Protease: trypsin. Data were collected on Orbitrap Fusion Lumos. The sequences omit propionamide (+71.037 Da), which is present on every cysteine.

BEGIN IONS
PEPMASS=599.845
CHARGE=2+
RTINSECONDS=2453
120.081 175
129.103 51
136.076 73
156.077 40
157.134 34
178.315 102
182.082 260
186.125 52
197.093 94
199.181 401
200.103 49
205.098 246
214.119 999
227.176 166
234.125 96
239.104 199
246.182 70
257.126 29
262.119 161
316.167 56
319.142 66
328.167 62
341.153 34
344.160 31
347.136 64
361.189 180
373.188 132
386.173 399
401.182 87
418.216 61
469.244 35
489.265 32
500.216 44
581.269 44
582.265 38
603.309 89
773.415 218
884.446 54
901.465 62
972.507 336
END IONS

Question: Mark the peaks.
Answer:
246.182  y2+
489.265  y5+
603.309  y6+
773.415  y8+
901.465  y9+
972.507  y10+
227.176  b2+
129.103  y1-H2O+
884.446  y9-NH3+
199.181  a2+
257.126  int(AQG)

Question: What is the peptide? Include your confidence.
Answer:
#1 LIAQGINAGDVK (very strong)

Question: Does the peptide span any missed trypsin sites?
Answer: It has none.

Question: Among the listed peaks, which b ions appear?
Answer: b2.

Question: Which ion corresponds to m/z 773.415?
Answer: m/z 773.415, ion y8+, the last 8 residues (GINAGDVK), charge 1+.

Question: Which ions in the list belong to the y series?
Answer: y2, y5, y6, y8, y9 and y10.